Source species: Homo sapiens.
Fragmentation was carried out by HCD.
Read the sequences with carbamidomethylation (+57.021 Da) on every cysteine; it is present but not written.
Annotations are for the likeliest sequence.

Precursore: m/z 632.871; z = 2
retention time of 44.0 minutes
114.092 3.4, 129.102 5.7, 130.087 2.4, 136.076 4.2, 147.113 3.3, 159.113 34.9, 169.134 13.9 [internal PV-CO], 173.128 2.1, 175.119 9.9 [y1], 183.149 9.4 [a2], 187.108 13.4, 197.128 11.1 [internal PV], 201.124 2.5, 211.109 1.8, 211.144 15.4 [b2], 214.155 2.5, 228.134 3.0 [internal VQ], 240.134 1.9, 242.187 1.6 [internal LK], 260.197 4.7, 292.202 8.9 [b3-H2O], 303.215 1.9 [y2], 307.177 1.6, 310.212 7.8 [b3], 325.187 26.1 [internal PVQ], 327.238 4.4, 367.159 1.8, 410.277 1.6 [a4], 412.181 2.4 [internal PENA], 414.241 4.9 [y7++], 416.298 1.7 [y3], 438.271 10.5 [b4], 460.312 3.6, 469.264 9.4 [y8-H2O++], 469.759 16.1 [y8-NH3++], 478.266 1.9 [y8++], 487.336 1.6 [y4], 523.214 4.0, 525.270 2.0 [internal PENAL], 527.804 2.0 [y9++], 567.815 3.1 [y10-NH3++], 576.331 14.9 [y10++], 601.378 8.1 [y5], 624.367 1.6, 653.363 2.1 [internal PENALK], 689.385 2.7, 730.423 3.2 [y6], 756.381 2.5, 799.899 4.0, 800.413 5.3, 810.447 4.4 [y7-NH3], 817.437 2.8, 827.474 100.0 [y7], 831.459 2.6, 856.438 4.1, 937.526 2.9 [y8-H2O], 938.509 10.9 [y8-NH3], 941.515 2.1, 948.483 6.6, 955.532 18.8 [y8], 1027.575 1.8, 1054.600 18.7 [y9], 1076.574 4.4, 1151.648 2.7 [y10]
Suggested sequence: LPVQPENALKR, probability 0.99
Modified residues: none; Share of listed intensity explained: 72%; Source protein: Torsin-1A-interacting protein 1 (TOR1AIP1, Q5JTV8); Species: Homo sapiens; Precursor neutral mass: 1263.727 Da; Order taken from the database: none